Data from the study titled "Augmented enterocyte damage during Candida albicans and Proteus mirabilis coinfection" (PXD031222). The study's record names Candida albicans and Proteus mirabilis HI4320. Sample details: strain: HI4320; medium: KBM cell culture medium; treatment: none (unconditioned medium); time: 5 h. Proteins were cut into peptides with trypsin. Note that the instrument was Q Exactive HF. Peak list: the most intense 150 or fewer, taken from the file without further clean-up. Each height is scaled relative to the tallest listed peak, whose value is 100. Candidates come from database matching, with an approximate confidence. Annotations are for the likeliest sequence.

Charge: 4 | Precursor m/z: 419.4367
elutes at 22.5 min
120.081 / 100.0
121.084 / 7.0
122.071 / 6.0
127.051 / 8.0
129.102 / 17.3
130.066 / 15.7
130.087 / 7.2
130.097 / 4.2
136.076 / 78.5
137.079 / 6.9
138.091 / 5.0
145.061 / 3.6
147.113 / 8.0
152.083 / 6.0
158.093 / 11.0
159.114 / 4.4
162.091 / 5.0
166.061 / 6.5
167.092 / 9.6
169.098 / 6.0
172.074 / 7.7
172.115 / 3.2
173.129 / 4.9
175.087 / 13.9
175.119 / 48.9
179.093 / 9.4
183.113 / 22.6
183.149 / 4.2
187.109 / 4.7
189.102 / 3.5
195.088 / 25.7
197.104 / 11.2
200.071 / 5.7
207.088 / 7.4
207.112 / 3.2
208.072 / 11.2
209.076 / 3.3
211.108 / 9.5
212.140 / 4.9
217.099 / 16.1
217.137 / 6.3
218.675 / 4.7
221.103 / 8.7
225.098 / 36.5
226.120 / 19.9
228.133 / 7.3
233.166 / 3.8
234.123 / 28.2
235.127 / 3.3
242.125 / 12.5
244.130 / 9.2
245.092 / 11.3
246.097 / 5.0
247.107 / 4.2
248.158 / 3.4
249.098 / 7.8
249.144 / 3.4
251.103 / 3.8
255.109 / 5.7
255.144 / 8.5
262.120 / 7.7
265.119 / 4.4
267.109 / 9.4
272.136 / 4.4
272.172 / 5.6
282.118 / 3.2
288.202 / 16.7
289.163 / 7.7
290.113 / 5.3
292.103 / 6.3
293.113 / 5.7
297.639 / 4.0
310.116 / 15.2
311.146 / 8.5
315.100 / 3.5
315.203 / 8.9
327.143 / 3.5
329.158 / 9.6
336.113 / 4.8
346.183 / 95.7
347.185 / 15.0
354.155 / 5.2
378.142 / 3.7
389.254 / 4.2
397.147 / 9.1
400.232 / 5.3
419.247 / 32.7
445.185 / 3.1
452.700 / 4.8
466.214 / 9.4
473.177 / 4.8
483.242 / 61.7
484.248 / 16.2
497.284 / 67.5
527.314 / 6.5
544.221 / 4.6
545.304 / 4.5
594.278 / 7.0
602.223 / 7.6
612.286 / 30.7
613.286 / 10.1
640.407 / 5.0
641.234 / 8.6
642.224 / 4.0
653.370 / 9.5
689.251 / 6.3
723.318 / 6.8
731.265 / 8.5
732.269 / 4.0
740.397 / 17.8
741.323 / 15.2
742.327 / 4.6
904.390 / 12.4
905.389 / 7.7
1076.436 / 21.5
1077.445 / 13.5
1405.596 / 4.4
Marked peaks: 175.119 -> y1 +R; 289.163 -> y2 +N; 346.183 -> y3 +G; 483.242 -> y4 +H; 242.125 -> y4++; 612.286 -> y5 +E; 741.323 -> y6 +E; 904.390 -> y7 +Y; 452.700 -> y7++; 1076.436 -> y9 +GD; 228.133 -> b2 +LN; 158.093 -> y1-NH3; 272.136 -> y2-NH3; 329.158 -> y3-NH3; 466.214 -> y4-NH3; 594.278 -> y5-H2O; 297.639 -> y5-H2O++; 723.318 -> y6-H2O; 211.108 -> b2-NH3; 167.092 -> internal HG-CO; 195.088 -> internal HG; 197.104 -> internal SH-CO; 207.088 -> internal SH-H2O; 225.098 -> internal SH; 234.123 -> internal NF-CO; 249.098 -> internal EH-H2O; 262.120 -> internal NF; 265.119 -> internal YE-CO; 267.109 -> internal EH; 282.118 -> internal SHG; 293.113 -> internal YE; 310.116 -> internal HGD; 397.147 -> internal SHGD; 473.177 -> internal HGDY; 120.081 -> immonium F; 136.076 -> immonium Y; 121.084 -> immonium F isotope; 137.079 -> immonium Y isotope; 235.127 -> internal NF-CO isotope; 347.185 -> y3 isotope; 484.248 -> y4 isotope; 613.286 -> y5 isotope; 742.327 -> y6 isotope; 905.389 -> y7 isotope; 1077.445 -> y9 isotope
Leading candidate: LNFSHGDYEEHGNR, 99%
Modified residues: none
Chemical formula: C71H99N23O25
Theoretical neutral mass: 1673.7182 Da
Backbone bonds with an ion: 9 of 13
Protein match: Pyruvate kinase (pykF, B4EWN5)
Taxon: Proteus mirabilis
Measured neutral mass: 1673.718 Da
Apparently also in the isolation window: VSGVPGAPR, 2+, precursor 420.24. Ions: 187.109 -> b2; 244.130 -> b3; 272.172 -> y2; 400.232 -> y4; 497.284 -> y5; 653.370 -> y7